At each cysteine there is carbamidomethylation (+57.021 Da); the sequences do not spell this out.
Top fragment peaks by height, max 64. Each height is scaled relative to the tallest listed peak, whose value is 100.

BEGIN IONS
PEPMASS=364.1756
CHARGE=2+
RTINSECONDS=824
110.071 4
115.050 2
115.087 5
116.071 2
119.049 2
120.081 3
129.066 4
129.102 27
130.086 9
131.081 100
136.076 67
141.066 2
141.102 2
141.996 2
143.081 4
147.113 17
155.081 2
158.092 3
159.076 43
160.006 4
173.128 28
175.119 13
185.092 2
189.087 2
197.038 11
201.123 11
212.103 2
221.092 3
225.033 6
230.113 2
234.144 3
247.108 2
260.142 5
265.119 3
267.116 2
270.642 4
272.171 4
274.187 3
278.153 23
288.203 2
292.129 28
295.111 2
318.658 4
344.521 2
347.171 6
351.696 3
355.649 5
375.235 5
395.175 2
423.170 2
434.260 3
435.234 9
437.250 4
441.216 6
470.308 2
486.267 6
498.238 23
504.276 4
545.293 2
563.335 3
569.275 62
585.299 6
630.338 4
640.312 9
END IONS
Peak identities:
* 115.087 = AA-CO internal
* 129.066 = AG internal
* 129.102 = y1-H2O
* 130.086 = y1-NH3
* 131.081 = a2
* 136.076 = immonium Y
* 141.066 = b2-H2O
* 143.081 = AA internal
* 147.113 = y1
* 159.076 = b2
* 212.103 = b3-H2O
* 221.092 = GY internal
* 230.113 = b3
* 260.142 = y2-H2O
* 267.116 = YM-CO internal
* 278.153 = y2
* 292.129 = AGY internal
* 295.111 = YM internal
* 423.170 = AGYM internal
* 441.216 = y3
* 498.238 = y4
* 569.275 = y5
* 640.312 = y6
Rank 1: SAAGYMK (very strong)
Modified residues: none; Molecular formula: C31H50N8O10S; Theoretical neutral mass: 726.3371 Da; Precursor mass error: -0.6 ppm; Intensity explained: 70%; Bond coverage: 6 of 6; Protein match: 2,3-bisphosphoglycerate-independent phosphoglycerate mutase (A0A0F7SGI1); Position in protein: 163-169; Species: Phaffia rhodozyma; Precursor neutral mass: 726.337 Da

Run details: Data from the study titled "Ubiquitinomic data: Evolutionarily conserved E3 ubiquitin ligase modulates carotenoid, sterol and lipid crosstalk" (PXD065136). The sample originates from Phaffia rhodozyma. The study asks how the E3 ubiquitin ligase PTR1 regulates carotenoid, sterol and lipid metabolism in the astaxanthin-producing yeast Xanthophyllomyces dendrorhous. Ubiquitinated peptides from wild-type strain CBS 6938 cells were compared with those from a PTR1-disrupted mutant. Conditions of this sample: strain: CBS 6938; genotype: wild type; material: cells; time: 12 h culture; extract: K-ε-GG ubiquitin remnant peptide enrichment. For digestion, trypsin was used. Instrument: Q Exactive HF-X (fragmentation by HCD).